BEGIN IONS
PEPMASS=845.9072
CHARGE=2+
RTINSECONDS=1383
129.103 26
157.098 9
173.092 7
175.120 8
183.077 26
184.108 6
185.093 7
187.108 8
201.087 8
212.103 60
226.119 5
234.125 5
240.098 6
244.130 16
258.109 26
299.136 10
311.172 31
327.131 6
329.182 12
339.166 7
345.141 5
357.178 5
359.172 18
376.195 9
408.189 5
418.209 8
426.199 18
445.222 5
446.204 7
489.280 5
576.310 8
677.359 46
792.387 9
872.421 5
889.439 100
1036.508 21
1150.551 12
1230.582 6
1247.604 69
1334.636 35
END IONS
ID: EAGVSPNFPDTSLSNR
Posterior probability: 99%
PTMs: none
Chemical formula: C71H111N21O27
Theoretical neutral mass: 1689.7958 Da
Protein: Peptidoglycan-associated protein (pal, A0A0K2GHI3)
Interpreted peaks: int(GV-CO) 129.103; int(GV) 157.098; a2 173.092; y1 175.120; b2-H2O 183.077; int(PN-CO) 184.108; int(SP) 185.093; int(VS) 187.108; b2 201.087; int(PN) 212.103; int(GVS-H2O) 226.119; b3-H2O 240.098; int(GVS) 244.130; b3 258.109; int(SPN) 299.136; a4 329.182; b4-H2O 339.166; b4 357.178; y3-NH3 359.172; y3 376.195; b5-H2O 426.199; y8²⁺ 445.222; int(SPNF) 446.204; y4 489.280; y5 576.310; y6 677.359; y7 792.387; y8-NH3 872.421; y8 889.439; y9 1036.508; y10 1150.551; y11-NH3 1230.582; y11 1247.604; y12 1334.636

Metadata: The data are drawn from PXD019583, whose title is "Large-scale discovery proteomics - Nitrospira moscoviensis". organism=Nitrospira moscoviensis. Conditions of this sample: strain: M-1; genome: NZ_CP011801.1; material: cells; medium: NOB mineral salts medium with nitrite; setting: membrane bioreactor, steady state; extract: membrane protein fraction (DDM solubilised). The enzyme used for digestion was trypsin. What were the spectra measured on? Q Exactive.